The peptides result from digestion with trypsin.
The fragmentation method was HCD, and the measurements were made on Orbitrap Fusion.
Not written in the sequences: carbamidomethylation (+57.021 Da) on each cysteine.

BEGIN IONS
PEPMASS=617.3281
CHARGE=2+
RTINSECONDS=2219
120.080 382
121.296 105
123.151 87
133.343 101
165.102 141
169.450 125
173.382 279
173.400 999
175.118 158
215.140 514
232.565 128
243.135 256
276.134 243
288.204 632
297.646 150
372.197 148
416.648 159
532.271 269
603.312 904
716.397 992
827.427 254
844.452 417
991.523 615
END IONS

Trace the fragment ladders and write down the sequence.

Since the precursor at m/z 617.3281 has charge 2+, its neutral mass is 1232.642 Da.

Series: y; read from: C-terminus; start: water plus a proton (19.018):
y1 175.118: +156.100 = R
y2 288.204: +113.086 = L/I
y4 532.271: +244.067 = a gap, perhaps D + E
y5 603.312: +71.041 = A
y6 716.397: +113.085 = L/I
y7 844.452: +128.055 = Q
y8 991.523: +147.071 = F
Beyond the last y ion, up to the whole peptide (MH+): 242.13 = a gap, perhaps E + L/I, or K + N

These singly charged ions give only part of the sequence: <gap 242.13>FQLA<gap 244.067>LR. L stands for leucine or isoleucine, which have the same mass.

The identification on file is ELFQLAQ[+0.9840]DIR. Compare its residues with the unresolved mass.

242.13 = EL (calculated 242.127)
244.067 = Q[+0.9840]D (calculated 244.070)
Peptide mass: 1232.640 Da (calculated).

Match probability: 95%
Annotation: 716.40 y6 | 603.31 y5 | 288.20 y2 | 991.52 y8 | 215.14 a2 | 844.45 y7 | 120.08 imm(F) | 532.27 y4 | 243.14 b2 | 827.43 y7-NH3 | 276.13 internal-FQ | 175.12 y1 | 372.20 b3-H2O